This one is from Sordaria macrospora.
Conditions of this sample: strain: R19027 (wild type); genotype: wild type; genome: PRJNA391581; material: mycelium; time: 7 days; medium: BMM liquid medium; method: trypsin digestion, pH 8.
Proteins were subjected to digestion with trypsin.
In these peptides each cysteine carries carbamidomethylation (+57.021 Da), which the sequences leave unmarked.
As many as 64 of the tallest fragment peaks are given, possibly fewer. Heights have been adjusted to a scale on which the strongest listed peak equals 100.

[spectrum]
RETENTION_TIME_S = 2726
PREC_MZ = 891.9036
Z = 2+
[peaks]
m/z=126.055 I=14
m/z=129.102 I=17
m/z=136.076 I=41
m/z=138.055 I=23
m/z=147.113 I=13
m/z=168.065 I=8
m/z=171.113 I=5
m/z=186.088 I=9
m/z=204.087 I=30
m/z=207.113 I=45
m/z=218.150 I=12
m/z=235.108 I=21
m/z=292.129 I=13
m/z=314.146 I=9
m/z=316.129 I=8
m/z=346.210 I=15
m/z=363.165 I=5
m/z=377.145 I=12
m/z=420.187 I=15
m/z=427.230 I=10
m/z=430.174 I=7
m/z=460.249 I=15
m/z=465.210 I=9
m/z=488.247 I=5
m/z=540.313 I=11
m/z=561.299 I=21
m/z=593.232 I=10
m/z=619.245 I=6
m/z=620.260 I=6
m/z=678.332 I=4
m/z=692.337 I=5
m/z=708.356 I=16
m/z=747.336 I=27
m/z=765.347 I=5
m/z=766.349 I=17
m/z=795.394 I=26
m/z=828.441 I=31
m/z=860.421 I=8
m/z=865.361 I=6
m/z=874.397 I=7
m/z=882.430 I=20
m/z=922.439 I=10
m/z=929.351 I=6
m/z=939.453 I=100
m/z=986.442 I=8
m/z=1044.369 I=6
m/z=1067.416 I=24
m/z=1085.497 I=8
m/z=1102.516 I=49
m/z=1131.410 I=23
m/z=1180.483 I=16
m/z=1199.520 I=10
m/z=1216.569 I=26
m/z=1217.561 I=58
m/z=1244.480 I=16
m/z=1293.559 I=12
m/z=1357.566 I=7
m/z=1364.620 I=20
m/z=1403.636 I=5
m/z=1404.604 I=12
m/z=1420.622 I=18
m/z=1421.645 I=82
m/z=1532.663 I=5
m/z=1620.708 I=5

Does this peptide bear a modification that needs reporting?
No, none to report.

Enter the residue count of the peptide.
17 residues in total.

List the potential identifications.
AYQGFNYGSSFTNGAAK (confidence 90%)

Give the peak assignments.
147.113	y1
218.150	y2
346.210	y4
460.249	y5
561.299	y6
708.356	y7
795.394	y8
882.430	y9
939.453	y10
1102.516	y11
1216.569	y12
1420.622	y14
235.108	b2
363.165	b3
420.187	b4
129.102	y1-H2O
922.439	y10-NH3
1085.497	y11-NH3
1199.520	y12-NH3
1403.636	y14-NH3
766.349	y15-NH3^2+
207.113	a2
186.088	internal QG
292.129	internal YQ
314.146	internal NGAA
136.076	imm(Y)

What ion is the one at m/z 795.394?
m/z 795.394 is due to y8, that is, the last 8 residues (SFTNGAAK), charge 1+.